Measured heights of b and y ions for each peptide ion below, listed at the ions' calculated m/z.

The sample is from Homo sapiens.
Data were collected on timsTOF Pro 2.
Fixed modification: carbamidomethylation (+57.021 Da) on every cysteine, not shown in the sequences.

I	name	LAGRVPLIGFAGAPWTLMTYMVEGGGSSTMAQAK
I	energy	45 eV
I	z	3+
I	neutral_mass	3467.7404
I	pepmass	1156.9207
m/z                 relative abundance  annotation
-----------------------------------------------------------
497.319             62                  b5
548.286             55                  y5
612.367             60                  b13++
649.334             23                  y6
736.366             11                  y7
823.398             35                  y8
880.419             42                  y9
937.441             78                  y10
977.043             100                 b19++
994.462             23                  y11
1058.574            83                  b20++
1159.037            27                  y22++
1173.629            50                  b22++
1222.573            11                  y13
1353.614            26                  y14
1626.306            39                  b32++
1661.825            12                  b33++
END

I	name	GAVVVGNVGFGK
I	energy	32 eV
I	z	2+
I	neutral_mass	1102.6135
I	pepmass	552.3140
m/z                 relative abundance  annotation
-----------------------------------------------------------
228.134             74                  b3
327.203             100                 b4
351.203             88                  y3
408.224             79                  y4
507.293             60                  y5
621.336             19                  y6
678.357             43                  y7
777.425             22                  y8
876.494             17                  y9
END

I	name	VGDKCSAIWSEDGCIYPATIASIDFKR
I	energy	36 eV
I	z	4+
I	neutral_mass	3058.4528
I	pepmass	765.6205
m/z                 relative abundance  annotation
-----------------------------------------------------------
359.663             42                  b7++
416.205             19                  b8++
450.282             100                 y3
475.277             31                  y8++
509.245             42                  b9++
552.761             57                  b10++
560.250             16                  b5
565.309             8                   y4
609.846             54                  y11++
617.282             39                  b11++
647.282             18                  b6
674.796             23                  b12++
678.393             9                   y5
691.377             52                  y12++
703.306             32                  b13++
718.319             50                  b7
747.919             59                  y13++
765.425             32                  y6
783.322             22                  b14++
831.403             60                  b8
836.462             57                  y7
839.864             16                  b15++
856.445             28                  y15++
913.959             19                  y16++
949.547             38                  y8
978.480             9                   y17++
1005.440            20                  b18++
1017.482            36                  b9
1021.996            9                   y18++
1050.594            8                   y9
1104.514            9                   b10
1112.506            16                  b20++
1115.036            26                  y19++
1121.631            31                  y10
1218.684            54                  y11
1330.628            24                  y23++
1381.747            20                  y12
1405.605            31                  b13
END

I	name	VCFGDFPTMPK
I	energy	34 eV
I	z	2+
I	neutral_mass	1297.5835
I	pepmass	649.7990
m/z                 relative abundance  annotation
-----------------------------------------------------------
244.166             33                  y2
260.106             59                  b2
375.206             13                  y3
407.175             35                  b3
573.307             67                  y5
720.375             100                 y6
892.423             28                  y8
1039.492            67                  y9
1199.522            29                  y10
END

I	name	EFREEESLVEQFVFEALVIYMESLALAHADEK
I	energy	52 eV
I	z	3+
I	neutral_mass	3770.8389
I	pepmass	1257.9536
m/z                 relative abundance  annotation
-----------------------------------------------------------
462.219             62                  y4
599.278             73                  y5
670.315             100                 y6
783.400             30                  y7
854.437             27                  y8
949.944             38                  b15++
985.463             57                  b16++
1002.011            81                  y18++
1042.005            70                  b17++
1183.595            65                  y11
1248.574            27                  b10
1314.636            57                  y12
1376.633            81                  b11
END

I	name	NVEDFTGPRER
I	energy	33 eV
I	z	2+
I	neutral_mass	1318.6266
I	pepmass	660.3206
m/z                 relative abundance  annotation
-----------------------------------------------------------
214.119             100                 b2
343.161             32                  b3
458.188             68                  b4
460.263             57                  y3
557.315             14                  y4
614.337             69                  y5
715.385             30                  y6
1106.522            28                  y9
1145.522            55                  b10
END

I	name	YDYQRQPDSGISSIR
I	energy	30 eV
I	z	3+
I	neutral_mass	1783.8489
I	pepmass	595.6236
m/z                 relative abundance  annotation
-----------------------------------------------------------
279.098             20                  b2
288.179             59                  y5++
375.235             8                   y3
427.693             44                  b6++
462.267             74                  y4
466.246             16                  y9++
575.351             33                  y5
608.326             95                  y11++
632.373             50                  y6
672.355             25                  y12++
719.405             37                  y7
726.321             26                  b5
753.887             30                  y13++
811.400             100                 y14++
834.432             37                  y8
854.379             36                  b6
931.484             47                  y9
1153.491            8                   b9
1210.512            7                   b10
1215.644            7                   y11
END